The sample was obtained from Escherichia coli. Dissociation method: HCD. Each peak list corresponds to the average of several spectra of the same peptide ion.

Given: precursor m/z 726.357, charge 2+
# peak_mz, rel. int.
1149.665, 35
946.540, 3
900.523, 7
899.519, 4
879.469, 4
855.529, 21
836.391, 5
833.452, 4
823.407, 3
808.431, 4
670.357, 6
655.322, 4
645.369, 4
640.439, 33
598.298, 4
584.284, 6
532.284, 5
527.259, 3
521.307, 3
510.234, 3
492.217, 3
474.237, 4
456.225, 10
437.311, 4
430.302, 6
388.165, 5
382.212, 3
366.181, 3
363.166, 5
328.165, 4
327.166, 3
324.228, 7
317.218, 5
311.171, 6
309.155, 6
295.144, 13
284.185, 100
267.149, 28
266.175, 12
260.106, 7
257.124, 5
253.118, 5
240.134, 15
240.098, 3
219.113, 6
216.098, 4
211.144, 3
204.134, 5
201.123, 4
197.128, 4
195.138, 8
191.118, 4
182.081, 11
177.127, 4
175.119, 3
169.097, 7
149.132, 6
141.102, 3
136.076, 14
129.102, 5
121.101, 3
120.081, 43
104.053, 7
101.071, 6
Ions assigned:
175.119	y1
532.284	y5
645.369	y6
808.431	y7
879.469	y8
388.165	b3
101.071	Q immonium
136.076	Y immonium
Plausible peptides: {"NIC(+57.02)NAAYLASQAR": "very likely"}
Modified residues: carbamidomethylation on C3
Explained intensity: 8%
Protein match: Cytosol aminopeptidase (pepA, P68767)
Protein's organism: Escherichia coli
Order not shown by the fragments: N1-C3, N4-A5, A9-A12